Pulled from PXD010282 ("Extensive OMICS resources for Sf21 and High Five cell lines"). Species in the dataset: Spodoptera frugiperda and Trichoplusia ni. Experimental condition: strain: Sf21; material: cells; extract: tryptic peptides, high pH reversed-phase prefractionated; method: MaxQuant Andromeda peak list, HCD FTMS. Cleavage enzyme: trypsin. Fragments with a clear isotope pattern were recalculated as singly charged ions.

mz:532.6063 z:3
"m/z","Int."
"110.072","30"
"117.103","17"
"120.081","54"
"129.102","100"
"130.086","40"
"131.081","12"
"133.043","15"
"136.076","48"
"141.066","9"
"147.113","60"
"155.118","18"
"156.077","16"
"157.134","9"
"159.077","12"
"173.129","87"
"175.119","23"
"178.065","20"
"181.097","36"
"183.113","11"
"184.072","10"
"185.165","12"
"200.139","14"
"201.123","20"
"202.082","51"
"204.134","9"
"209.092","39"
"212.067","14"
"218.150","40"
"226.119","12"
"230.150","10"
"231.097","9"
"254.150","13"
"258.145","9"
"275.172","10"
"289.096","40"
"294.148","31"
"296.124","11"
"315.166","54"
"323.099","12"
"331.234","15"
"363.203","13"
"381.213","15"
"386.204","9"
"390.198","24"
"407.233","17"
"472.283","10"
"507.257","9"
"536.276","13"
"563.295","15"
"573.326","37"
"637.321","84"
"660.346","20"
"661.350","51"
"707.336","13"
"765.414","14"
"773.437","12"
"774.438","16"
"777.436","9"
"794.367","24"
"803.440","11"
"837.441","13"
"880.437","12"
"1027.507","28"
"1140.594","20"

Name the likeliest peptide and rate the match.
NNQVLFDKPTYEK
Estimated probability: 99%

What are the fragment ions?
120.081: imm. F, 129.102: y1-H2O, 130.086: y1-NH3, 136.076: imm. Y, 147.113: y1, 212.067: b2-NH3, 258.145: y2-H2O, 637.321: y5, 765.414: y6, 880.437: y7, 1027.507: y8, 1140.594: y9

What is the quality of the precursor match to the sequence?
Theoretical m/z 532.6070; mass error -1.3 ppm.

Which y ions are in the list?
y1, y5, y6, y7, y8 and y9.

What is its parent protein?
Small ribosomal subunit protein eS25 (RpS25, Q962Q5, Spodoptera frugiperda), residues 44 to 56 (not unique: other genes encoding it, 1).

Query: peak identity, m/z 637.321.
The ion y5 accounts for m/z 637.321: the last 5 residues (PTYEK), charge 1+.